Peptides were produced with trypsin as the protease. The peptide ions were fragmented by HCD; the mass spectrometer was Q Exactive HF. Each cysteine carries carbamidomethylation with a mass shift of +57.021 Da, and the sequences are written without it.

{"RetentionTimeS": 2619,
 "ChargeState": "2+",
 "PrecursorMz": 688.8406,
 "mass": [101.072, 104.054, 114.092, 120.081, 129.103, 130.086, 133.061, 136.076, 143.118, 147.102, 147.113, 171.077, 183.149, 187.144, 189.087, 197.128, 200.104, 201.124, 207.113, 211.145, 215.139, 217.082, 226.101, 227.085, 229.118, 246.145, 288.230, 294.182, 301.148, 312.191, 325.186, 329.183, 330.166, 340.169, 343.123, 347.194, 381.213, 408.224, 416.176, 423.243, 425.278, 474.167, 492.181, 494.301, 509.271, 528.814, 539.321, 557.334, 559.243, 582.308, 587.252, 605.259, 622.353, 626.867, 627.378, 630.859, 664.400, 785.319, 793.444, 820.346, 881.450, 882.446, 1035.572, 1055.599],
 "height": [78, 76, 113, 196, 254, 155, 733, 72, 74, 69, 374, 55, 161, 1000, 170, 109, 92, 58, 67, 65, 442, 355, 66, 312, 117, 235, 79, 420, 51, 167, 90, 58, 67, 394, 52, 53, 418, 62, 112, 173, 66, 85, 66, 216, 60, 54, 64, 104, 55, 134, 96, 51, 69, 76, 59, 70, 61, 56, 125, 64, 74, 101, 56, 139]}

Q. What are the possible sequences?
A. {"SESGMITNPITLN": 0.99}

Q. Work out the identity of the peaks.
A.
* 133.061 = y_1
* 246.145 = y_2
* 347.194 = y_3
* 557.334 = y_5
* 217.082 = b_2
* 492.181 = b_5
* 605.259 = b_6
* 820.346 = b_8
* 229.118 = y_2-NH3
* 329.183 = y_3-H2O
* 330.166 = y_3-NH3
* 539.321 = y_5-H2O
* 343.123 = b_4-H2O
* 474.167 = b_5-H2O
* 587.252 = b_6-H2O
* 189.087 = a_2
* 294.182 = internal-PIT-H2O
* 312.191 = internal-PIT
* 325.186 = internal-NPI
* 425.278 = internal-PITL
* 104.054 = imm(M)

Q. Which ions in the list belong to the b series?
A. b2, b5, b6 and b8.